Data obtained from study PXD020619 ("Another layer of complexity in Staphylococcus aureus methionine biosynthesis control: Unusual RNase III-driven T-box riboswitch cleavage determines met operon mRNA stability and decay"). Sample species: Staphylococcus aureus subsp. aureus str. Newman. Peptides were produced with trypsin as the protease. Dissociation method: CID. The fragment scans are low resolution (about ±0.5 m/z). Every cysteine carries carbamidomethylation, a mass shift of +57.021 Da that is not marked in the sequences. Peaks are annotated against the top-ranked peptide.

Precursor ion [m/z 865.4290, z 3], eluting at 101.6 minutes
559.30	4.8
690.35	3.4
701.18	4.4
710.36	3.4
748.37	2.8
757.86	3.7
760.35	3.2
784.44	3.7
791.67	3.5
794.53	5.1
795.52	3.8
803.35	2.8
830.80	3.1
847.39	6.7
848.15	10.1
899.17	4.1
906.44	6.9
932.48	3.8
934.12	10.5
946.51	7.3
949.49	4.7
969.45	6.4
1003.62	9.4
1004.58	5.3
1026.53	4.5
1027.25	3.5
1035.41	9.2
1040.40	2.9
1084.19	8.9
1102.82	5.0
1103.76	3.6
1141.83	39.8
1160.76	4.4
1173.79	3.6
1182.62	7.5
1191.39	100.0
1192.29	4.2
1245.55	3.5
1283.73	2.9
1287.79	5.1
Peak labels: 791.67 [y14^2+], 932.48 [y9-NH3], 934.12 [y17^2+], 949.49 [y9], 1084.19 [y20^2+], 1141.83 [y21^2+], 1191.39 [y22^2+ or y11]
Leading candidate: NVVDDNAADVYVKLEYQNPGGSVK
Reliability: fairly confident, 90%
Mods: none | Chemical formula: C113H176N30O40 | Precursor error: -0.3 ppm | Intensity explained: 52% | Backbone bonds with an ion: 5 of 23 | Protein's organism: Staphylococcus aureus | Neutral mass: 2593.265 Da | Residues whose order the peaks leave open: N1-V3, D5-A7, A8-V10, Y11-E15, Y16-K24